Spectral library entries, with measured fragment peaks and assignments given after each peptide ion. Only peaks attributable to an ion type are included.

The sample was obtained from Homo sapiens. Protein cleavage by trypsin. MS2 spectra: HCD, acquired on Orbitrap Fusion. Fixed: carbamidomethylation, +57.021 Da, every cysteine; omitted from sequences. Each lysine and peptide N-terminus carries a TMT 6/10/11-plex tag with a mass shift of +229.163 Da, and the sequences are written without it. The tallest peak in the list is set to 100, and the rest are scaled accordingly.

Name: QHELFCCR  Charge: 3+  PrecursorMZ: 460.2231
120.080	37	imm. F
133.043	14	imm. C(cam)
158.092	16	y1-17
175.118	36	y1
230.169	55	cleaved tag
248.147	43	b2^2
249.098	4	internal-HE-18
267.107	4	internal-HE
308.107	5	internal-FC
312.668	38	b3^2
318.122	17	y2-17
321.069	6	internal-CC
330.232	23	a1
335.147	13	y2
358.228	100	b1
369.211	8	b4^2
467.294	22	a2
478.155	18	y3-17
495.179	43	y3
495.286	69	b2
596.335	5	a3
624.330	22	b3
625.219	7	y4-17
642.247	64	y4
755.330	38	y5
866.358	7	y6-18
884.369	13	y6
ID confidence: almost certain, 99%